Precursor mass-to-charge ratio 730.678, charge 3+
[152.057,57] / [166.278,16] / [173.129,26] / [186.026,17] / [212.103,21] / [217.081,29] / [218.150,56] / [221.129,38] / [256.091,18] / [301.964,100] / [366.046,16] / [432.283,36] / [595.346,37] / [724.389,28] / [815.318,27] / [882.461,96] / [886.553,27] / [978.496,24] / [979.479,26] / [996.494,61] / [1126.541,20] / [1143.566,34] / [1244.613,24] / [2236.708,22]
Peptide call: AASEGSDGASLTFNGTEYTIAK [90%]
Modifications: none | Molecular formula: C93H144N24O37 | Backbone bonds with an ion: 8 of 21
Annotation:
  212.103 b3-H2O
  217.081 internal-SE
  218.150 y2
  432.283 y4
  595.346 y5
  724.389 y6
  815.318 b10-H2O
  882.461 y8
  978.496 y9-H2O
  979.479 y9-NH3
  996.494 y9
  1126.541 y10-NH3
  1143.566 y10
  1244.613 y11

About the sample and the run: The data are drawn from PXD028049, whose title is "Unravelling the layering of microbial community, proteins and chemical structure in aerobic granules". Cation-exchange resin extraction of layers under shear; liquid-liquid protein extraction, in-gel tryptic digestion, desalting; LC-ESI-MS/MS on a Q Exactive HF. The sample: organism: microbial community (aerobic granular sludge); extract: cation exchange resin layer extraction, protein. The protease here was trypsin. Tandem mass spectra were obtained on Q Exactive HF.